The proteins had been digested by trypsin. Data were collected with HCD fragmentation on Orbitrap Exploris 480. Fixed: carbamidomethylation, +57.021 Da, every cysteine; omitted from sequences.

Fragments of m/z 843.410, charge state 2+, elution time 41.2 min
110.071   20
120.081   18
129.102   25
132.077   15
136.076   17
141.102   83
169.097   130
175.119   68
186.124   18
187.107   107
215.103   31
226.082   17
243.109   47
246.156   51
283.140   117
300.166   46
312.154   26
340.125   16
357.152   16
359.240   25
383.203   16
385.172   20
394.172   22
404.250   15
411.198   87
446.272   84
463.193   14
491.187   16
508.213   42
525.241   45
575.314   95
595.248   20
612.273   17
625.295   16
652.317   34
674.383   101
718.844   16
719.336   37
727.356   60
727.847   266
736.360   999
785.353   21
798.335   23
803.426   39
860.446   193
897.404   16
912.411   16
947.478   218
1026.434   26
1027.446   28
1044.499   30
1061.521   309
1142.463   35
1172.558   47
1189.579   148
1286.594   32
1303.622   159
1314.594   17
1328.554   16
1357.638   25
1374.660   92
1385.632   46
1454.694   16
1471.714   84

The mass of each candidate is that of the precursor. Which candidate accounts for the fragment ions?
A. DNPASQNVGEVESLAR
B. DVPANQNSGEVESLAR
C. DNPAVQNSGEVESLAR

DVPANQNSGEVESLAR, choice B. Series b and y, matched ions: 8 for A, 19 for B and 12 for C.

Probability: 0.99
Annotation: 175.119 y1 | 246.156 y2 | 359.240 y3 | 446.272 y4 | 575.314 y5 | 674.383 y6 | 803.426 y7 | 860.446 y8 | 947.478 y9 | 1061.521 y10 | 1189.579 y11 | 1303.622 y12 | 652.317 y12(2+) | 1374.660 y13 | 1471.714 y14 | 736.360 y14(2+) | 215.103 b2 | 312.154 b3 | 625.295 b6 | 1044.499 y10-NH3 | 1172.558 y11-NH3 | 1286.594 y12-NH3 | 1357.638 y13-NH3 | 1454.694 y14-NH3 | 727.356 y14-H2O(2+) | 727.847 y14-NH3(2+) | 187.107 a2 | 141.102 PA-CO internal | 169.097 PA internal | 243.109 NQ internal | 283.140 PAN internal | 357.152 NQN internal | 411.198 PANQ internal | 525.241 PANQN internal | 612.273 PANQNS internal